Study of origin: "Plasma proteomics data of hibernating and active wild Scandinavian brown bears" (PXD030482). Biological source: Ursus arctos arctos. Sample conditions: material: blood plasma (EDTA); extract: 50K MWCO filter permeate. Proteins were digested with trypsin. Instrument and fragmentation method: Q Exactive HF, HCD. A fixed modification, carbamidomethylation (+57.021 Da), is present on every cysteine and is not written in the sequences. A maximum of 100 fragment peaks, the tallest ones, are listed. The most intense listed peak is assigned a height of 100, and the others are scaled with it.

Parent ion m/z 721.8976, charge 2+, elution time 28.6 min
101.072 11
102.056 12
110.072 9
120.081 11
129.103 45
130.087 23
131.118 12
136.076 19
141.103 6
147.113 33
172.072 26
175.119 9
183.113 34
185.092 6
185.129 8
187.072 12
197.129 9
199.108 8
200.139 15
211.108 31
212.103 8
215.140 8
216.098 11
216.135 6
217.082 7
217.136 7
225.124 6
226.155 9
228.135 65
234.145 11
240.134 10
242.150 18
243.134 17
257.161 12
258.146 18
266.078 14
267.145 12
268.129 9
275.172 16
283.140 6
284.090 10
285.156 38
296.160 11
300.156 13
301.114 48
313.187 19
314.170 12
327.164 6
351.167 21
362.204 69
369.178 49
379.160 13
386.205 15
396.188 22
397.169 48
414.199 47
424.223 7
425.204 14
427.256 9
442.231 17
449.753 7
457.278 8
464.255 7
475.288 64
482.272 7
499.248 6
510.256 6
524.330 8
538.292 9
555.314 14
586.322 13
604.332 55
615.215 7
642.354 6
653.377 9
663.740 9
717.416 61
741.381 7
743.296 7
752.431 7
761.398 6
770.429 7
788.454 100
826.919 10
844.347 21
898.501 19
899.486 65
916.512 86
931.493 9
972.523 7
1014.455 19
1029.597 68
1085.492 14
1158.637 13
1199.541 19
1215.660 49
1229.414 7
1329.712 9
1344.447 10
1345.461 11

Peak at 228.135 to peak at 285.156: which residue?
Observed 57.021, residue mass 57.021, matched to glycine (G).

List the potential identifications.
LNGEIQALELSQK (0.99)

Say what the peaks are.
- imm. Q, 101.072
- imm. E, 102.056
- y1-H2O, 129.103
- y1-NH3, 130.087
- y1, 147.113
- int NG, 172.072
- int AL, 185.129
- int GE, 187.072
- a2, 200.139
- b2-NH3, 211.108
- int EI-CO, 215.140
- int SQ, 216.098
- int EI-H2O, 225.124
- b2, 228.135
- int IQ, 242.150
- int EI, 243.134
- a3, 257.161
- y2-NH3, 258.146
- b3-H2O, 267.145
- b3-NH3, 268.129
- y2, 275.172
- b3, 285.156
- int ALE-H2O, 296.160
- int GEI, 300.156
- int NGE, 301.114
- int IQA, 313.187
- int ALE, 314.170
- y3, 362.204
- a4, 386.205
- b4-H2O, 396.188
- b4-NH3, 397.169
- b4, 414.199
- int ALEL, 427.256
- int EIQA, 442.231
- y8-H2O 2+, 449.753
- y4-H2O, 457.278
- y4, 475.288
- b5-NH3, 510.256
- y5-H2O, 586.322
- y5, 604.332
- y6, 717.416
- y7, 788.454
- y8-H2O, 898.501
- y8-NH3, 899.486
- y8, 916.512
- y9, 1029.597
- y10, 1158.637
- y11, 1215.660
- y12, 1329.712

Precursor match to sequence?
Calculated m/z: 721.8961; error: +2.1 ppm.

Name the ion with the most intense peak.
m/z 788.454 = y7; the last 7 residues (ALELSQK), charge 1+.

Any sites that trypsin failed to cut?
Zero missed sites.

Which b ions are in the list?
b2, b3 and b4.